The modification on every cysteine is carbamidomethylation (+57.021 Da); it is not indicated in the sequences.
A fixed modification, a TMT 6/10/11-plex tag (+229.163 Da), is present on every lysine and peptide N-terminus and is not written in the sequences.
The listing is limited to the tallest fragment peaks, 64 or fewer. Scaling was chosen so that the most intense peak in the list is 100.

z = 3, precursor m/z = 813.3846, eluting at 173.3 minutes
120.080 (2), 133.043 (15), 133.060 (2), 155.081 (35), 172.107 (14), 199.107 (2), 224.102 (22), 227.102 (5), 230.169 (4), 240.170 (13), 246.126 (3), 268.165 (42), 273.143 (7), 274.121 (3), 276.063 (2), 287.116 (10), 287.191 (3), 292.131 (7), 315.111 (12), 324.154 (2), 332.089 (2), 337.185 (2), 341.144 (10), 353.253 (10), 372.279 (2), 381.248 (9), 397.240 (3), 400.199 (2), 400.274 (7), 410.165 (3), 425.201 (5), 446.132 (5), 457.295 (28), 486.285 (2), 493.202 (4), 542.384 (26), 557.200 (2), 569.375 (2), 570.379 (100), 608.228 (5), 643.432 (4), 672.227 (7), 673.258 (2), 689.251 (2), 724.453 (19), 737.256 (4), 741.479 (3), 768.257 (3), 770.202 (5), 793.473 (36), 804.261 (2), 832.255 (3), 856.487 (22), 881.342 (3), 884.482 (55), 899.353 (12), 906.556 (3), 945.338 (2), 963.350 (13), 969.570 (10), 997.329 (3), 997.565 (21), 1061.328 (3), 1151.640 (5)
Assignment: GLGLPGCIPGLLPENS(+79.97)M(+15.99)DCI (99%)
Modifications: phosphorylation on S16 and oxidation on M17
Precursor error: +1.0 ppm
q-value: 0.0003
Protein: Histone chaperone ASF1B (ASF1B, Q9NVP2)
Observed mass: 2437.132 Da
Peak identities:
133.043 → Imm-C(cam)
230.169 → whole tag
268.165 → internal GLP
274.121 → y2-H2O
287.191 → b1
292.131 → y2
315.111 → internal PGC
341.144 → internal PEN
372.279 → a2
381.248 → internal LGLP
400.274 → b2
457.295 → b3
542.384 → a4
570.379 → b4
724.453 → b6
737.256 → y6-H3PO4
770.202 → internal PENS(+79.97)M(+15.99)D
856.487 → a7
884.482 → b7
963.350 → y8-H3PO4
969.570 → a8
997.329 → y8-CH4SO
997.565 → b8
1061.328 → y8
1151.640 → b10

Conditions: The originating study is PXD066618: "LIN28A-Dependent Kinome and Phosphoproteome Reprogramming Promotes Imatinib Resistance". Organism: Homo sapiens. Conditions of this sample: material: cells; medium: IMDM with GlutaMAX and 10% fetal bovine serum; extract: pSer/pThr phosphopeptides (Ti4+-IMAC). Proteins were proteolysed with trypsin. Data were collected with HCD fragmentation on Q Exactive Plus.